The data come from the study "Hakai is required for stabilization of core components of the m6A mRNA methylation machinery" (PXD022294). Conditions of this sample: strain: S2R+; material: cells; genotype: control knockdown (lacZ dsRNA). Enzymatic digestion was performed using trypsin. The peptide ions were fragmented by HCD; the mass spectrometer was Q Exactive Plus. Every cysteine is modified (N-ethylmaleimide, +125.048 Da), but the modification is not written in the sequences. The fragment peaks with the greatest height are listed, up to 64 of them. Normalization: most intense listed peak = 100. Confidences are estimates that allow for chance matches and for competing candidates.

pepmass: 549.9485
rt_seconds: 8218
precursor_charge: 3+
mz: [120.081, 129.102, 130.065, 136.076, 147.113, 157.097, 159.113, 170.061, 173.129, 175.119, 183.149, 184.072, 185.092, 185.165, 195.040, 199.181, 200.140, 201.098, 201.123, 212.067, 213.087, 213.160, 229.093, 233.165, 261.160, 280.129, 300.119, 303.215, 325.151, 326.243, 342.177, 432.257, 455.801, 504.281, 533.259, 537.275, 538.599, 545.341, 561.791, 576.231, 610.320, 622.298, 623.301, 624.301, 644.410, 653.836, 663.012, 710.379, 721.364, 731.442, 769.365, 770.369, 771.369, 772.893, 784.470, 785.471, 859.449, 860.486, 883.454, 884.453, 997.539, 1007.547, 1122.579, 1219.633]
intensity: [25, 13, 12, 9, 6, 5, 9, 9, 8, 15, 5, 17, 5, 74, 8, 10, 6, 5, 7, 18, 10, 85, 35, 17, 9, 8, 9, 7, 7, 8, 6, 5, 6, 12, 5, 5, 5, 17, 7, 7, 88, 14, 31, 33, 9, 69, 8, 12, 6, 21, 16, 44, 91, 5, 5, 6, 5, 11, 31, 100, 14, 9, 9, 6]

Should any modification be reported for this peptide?
No modifications to list.

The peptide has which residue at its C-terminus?
Lysine (K).

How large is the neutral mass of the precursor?
Mass (neutral) 1646.824 Da, computed as (m/z − 1.00728) × 3.

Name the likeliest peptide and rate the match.
1) NNISPDFESVLERK	0.99

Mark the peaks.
{"y10++": 610.320, "y11++": 653.836, "b2": 229.093, "immonium F": 120.081, "y6": 731.442, "b2-NH3": 212.067, "y4": 545.341, "y1-H2O": 129.102, "y8++": 504.281, "y12++": 710.379, "y7": 860.486, "y9": 1122.579, "y8": 1007.547, "int. SPD": 300.119, "y5": 644.410, "y9++": 561.791, "int. PDFES": 576.231, "b3-NH3": 325.151, "y2": 303.215, "y10": 1219.633, "b3": 342.177, "y1": 147.113, "a2": 201.098, "y3": 432.257}

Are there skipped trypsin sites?
1: after R13.

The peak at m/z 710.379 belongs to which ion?
Identity of m/z 710.379: y12++ - the last 12 residues (ISPDFESVLERK), charge 2+.